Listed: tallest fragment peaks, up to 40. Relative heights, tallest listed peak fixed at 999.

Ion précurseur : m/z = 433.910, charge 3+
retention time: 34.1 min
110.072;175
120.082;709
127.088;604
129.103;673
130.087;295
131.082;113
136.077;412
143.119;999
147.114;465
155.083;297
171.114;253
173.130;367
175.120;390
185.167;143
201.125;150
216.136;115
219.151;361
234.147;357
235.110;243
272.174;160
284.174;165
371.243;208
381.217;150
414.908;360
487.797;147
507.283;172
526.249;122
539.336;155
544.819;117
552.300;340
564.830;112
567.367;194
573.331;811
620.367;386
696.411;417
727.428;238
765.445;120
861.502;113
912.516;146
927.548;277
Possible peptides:
  GPGNLNRPIFSK (confidence 0.99)
Calculated monoisotopic mass: 1298.7095 Da
Matched intensity: 43%
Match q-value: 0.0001
Protein match: Midasin (MDN1, Q9NU22)
Position in protein: 3057-3068
Order taken from the database: N6-I9
Explained peaks:
110.072;175 "none"
120.082;709 "Imm-F"
127.088;604 "a2"
129.103;673 "y1-H2O"
130.087;295 "y1-NH3"
131.082;113 "none"
136.077;412 "none"
143.119;999 "none"
147.114;465 "y1"
155.083;297 "b2"
171.114;253 "none"
173.130;367 "none"
175.120;390 "none"
185.167;143 "none"
201.125;150 "none"
216.136;115 "y2-H2O"
219.151;361 "none"
234.147;357 "y2"
235.110;243 "none"
272.174;160 "none"
284.174;165 "none"
371.243;208 "none"
381.217;150 "y3"
414.908;360 "y11+++"
487.797;147 "y8++"
507.283;172 "none"
526.249;122 "none"
539.336;155 "none"
544.819;117 "y9++"
552.300;340 "none"
564.830;112 "none"
567.367;194 "none"
573.331;811 "y10++"
620.367;386 "none"
696.411;417 "none"
727.428;238 "none"
765.445;120 "none"
861.502;113 "y7"
912.516;146 "none"
927.548;277 "none"

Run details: The origin of the sample is Homo sapiens. The proteins underwent trypsin digestion. The instrument in this experiment was Orbitrap Fusion Lumos.